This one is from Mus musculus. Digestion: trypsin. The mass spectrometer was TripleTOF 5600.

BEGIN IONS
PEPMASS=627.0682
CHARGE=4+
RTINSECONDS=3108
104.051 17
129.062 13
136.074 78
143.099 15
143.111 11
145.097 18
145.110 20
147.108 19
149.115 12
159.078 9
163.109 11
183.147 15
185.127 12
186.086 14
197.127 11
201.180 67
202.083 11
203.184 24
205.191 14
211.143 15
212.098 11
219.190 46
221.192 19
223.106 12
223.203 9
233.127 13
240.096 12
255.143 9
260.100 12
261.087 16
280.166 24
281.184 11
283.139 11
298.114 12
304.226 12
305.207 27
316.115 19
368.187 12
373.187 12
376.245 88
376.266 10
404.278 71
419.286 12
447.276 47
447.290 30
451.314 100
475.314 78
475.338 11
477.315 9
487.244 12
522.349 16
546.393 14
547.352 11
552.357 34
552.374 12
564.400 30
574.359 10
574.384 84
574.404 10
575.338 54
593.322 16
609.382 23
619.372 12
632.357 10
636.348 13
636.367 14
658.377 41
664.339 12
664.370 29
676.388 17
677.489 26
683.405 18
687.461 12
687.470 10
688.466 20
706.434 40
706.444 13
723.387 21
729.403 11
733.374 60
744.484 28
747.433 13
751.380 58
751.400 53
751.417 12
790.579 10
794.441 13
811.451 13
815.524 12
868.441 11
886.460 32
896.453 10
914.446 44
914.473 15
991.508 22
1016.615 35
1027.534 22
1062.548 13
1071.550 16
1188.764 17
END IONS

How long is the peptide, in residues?
17 residues.

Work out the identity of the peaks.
{"104.05": "immonium M", "316.12": "internal AED", "376.25": "b1", "419.29": "a2", "447.29": "b2", "451.31": "y1", "547.35": "a3", "552.37": "y2", "575.34": "b3", "658.38": "b4-H2O", "676.39": "b4", "683.41": "y3", "747.43": "b5", "794.44": "y4-NH3", "811.45": "y4", "991.51": "b7", "1062.55": "b8", "1071.55": "y6"}

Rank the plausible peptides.
[iTRAQ8plex]-AAQTAEDAMQIMEQMTK[iTRAQ8plex] - 99%

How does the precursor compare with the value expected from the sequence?
Compared with the calculated m/z (627.0706), the error amounts to -3.9 ppm.

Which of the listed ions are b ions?
b1, b2, b3, b4, b5, b7 and b8.

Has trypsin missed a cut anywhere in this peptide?
Missed cleavages: none.

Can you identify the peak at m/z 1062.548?
m/z 1062.548 is b8: the first 8 residues (AAQTAEDA), charge 1+.